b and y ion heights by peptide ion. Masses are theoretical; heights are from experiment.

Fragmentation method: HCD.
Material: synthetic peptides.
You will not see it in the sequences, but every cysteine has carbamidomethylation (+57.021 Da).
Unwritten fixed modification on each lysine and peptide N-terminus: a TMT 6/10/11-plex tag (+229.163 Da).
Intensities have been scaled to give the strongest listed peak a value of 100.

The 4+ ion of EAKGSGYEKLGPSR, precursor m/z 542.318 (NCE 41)
175.119 ... 85.4 y1;
262.151 ... 3.4 y2;
359.213 ... 52.8 b1;
394.258 ... 9.0 b3^2;
416.225 ... 41.6 y4;
422.768 ... 6.7 b4^2;
430.250 ... 14.6 b2;
443.787 ... 28.1 y6^2;
466.284 ... 10.1 b5^2;
494.795 ... 31.5 b6^2;
508.309 ... 5.6 y7^2;
529.309 ... 25.9 y5;
546.654 ... 80.9 b9^3;
576.327 ... 24.7 b7^2;
579.674 ... 7.9 y12^3;
584.348 ... 28.1 b10^3;
589.840 ... 4.5 y8^2;
603.353 ... 100.0 y13^3;
618.351 ... 14.6 y9^2;
635.706 ... 2.2 b12^3;
640.848 ... 38.2 b8^2;
661.867 ... 7.9 y10^2;
664.717 ... 70.8 b13^3;
690.378 ... 25.9 y11^2;
819.477 ... 2.2 b9^2;
886.567 ... 5.6 y6;
1015.610 ... 2.2 y7;
1235.695 ... 3.4 y9;
1280.689 ... 2.2 b8;
1322.727 ... 3.4 y10;
1379.748 ... 6.7 y11

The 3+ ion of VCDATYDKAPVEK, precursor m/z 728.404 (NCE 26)
329.239 ... 10.0 b1;
351.223 ... 2.0 y4^2;
376.276 ... 11.0 y1;
489.269 ... 3.0 b2;
505.318 ... 5.0 y2;
565.371 ... 100.0 y6^2;
604.296 ... 28.0 b3;
604.387 ... 1.0 y3;
622.884 ... 4.0 y7^2;
675.333 ... 2.0 b4;
701.440 ... 37.0 y4;
704.416 ... 5.0 y8^2;
706.368 ... 20.0 b8^2;
741.887 ... 57.0 b9^2;
754.940 ... 5.0 y9^2;
772.477 ... 8.0 y5;
790.458 ... 48.0 y10^2;
839.947 ... 9.0 b11^2;
847.972 ... 5.0 y11^2;
904.469 ... 12.0 b12^2;
927.987 ... 22.0 y12^2;
939.444 ... 2.0 b6;
1054.471 ... 38.0 b7

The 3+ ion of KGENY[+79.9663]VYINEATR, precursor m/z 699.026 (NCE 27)
175.119 ... 51.0 y1;
294.218 ... 38.0 b1^2;
322.728 ... 33.0 b2^2;
347.204 ... 66.0 y3;
387.250 ... 91.0 b3^2;
444.271 ... 35.0 b4^2;
476.246 ... 12.0 y4;
565.786 ... 53.0 b5^2;
590.289 ... 33.0 y5;
615.320 ... 100.0 b6^2;
696.852 ... 83.0 b7^2;
703.373 ... 25.0 y6;
753.394 ... 53.0 b8^2;
810.415 ... 26.0 b9^2;
866.437 ... 42.0 y7;
874.937 ... 53.0 b10^2;
910.455 ... 16.0 b11^2;
1322.578 ... 16.0 y10